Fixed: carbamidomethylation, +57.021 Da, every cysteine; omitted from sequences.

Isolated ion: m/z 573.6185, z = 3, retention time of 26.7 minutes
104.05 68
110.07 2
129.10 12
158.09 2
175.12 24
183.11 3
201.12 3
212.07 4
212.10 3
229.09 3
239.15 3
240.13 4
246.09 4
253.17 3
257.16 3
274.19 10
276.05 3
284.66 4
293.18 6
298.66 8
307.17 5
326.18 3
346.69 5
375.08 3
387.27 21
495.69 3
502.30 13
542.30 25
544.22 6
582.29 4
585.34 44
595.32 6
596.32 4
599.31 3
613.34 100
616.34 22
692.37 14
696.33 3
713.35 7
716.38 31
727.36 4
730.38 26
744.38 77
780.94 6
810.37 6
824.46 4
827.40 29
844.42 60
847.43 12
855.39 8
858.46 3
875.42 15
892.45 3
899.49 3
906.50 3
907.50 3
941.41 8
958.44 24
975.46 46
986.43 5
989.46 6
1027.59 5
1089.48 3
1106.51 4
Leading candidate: LRASNAMMNNNDLVR (99%)
Formula: C68H119N25O23S2; Theoretical neutral mass: 1717.8352 Da; Explained intensity: 83%; Bond coverage: 10 of 14; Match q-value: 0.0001; From protein: Tropomodulin-1 (TMOD1, P28289); Position in protein: 326-340
Peak annotations:
mz,ion
104.05,Imm-M
158.09,y1-NH3
175.12,y1
229.09,internal NN
246.09,internal MN
253.17,b2-NH3
257.16,y2-NH3
274.19,y2
298.66,b6-NH3++
307.17,b6++
387.27,y3
502.30,y4
542.30,b5
585.34,a6
596.32,b6-NH3
599.31,y5-NH3
613.34,b6
616.34,y5
713.35,y6-NH3
716.38,a7
727.36,b7-NH3
730.38,y6
744.38,b7
827.40,y7-NH3
844.42,y7
847.43,a8
875.42,b8
958.44,y8-NH3
975.46,y8
989.46,b9
1089.48,y9-NH3
1106.51,y9

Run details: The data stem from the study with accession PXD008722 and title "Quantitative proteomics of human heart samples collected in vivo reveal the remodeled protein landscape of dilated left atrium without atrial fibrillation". Taxon: Homo sapiens. Recorded for this sample: material: right atrium biopsy; clinical group: mitral valve regurgitation; fraction: 3. Enzyme used for proteolysis: trypsin. The measurements used Q Exactive as the mass spectrometer and HCD for fragmentation.